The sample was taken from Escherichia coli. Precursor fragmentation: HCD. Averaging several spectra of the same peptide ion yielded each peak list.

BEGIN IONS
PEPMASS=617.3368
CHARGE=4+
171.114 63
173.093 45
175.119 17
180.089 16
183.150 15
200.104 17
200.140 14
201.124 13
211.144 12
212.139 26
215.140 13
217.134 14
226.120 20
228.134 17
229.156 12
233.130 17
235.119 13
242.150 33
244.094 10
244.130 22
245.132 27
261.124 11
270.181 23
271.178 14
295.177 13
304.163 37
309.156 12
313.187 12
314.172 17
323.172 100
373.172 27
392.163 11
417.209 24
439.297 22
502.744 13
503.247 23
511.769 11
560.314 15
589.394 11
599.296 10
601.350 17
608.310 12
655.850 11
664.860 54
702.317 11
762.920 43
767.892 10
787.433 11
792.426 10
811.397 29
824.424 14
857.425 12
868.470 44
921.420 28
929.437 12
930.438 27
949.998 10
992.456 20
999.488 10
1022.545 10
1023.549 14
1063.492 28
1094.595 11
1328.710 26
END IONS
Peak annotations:
787.433  y7
1023.549  y9 +HV
1094.595  y10 +A
1328.710  y12 +PH
664.860  y12++
762.920  y14++ +PV
868.470  y16++ +PN
949.998  y17++ +Y
171.114  b2 +GL
270.181  b3 +V
655.850  y12-H2O++
1022.545  b11-NH3
200.104  int AAG
228.134  int AGV
242.150  int VAA
309.156  int PNP
417.209  int GVYP
Call: GLVAAGVYPNPVPHAHVVTTTTHK
Est. probability: 90%
Runners-up: -
Modifications: none | Elemental formula: C112H176N32O31 | Monoisotopic mass: 2465.3179 Da | Protein match: Serine hydroxymethyltransferase (glyA, P0A825) | Order not fixed by the main ion series: G1-L2, A4-V7, P9-N10, P11-V12, P13-H14, H16-V17, V18-K24